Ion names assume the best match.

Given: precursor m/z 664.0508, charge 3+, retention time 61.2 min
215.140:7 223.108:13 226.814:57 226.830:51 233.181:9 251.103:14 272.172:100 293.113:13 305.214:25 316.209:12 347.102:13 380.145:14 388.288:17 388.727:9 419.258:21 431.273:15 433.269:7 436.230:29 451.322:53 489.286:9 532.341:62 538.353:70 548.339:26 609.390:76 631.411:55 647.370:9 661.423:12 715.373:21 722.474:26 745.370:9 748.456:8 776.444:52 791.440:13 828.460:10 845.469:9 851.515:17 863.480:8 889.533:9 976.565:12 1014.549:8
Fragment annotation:
  451.322 y(1)
  538.353 y(2)
  609.390 y(3)
  722.474 y(4)
  851.515 y(5)
  661.423 b(3)
  776.444 b(4)
  388.727 b(4)^2
  889.533 b(5)
  976.565 b(6)
  748.456 a(4)
  380.145 internal SYE
  305.214 intact tag
Match: LDK[TMTpro]DISYELASK[TMTpro] (prob. 99%)
Modified residues: a TMTpro tag on K3 and a TMTpro tag on K12; Chemical formula: C77[13C]14H150N16[15N]4O28; Intensity explained: 38%; Backbone bonds with an ion: 9 of 11; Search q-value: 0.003; Protein's organism: Bdellovibrio bacteriovorus; Observed mass: 1989.131 Da; Order taken from the database: L1-K3

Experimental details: Digestion was done with trypsin. The spectra were recorded on Orbitrap Fusion Lumos.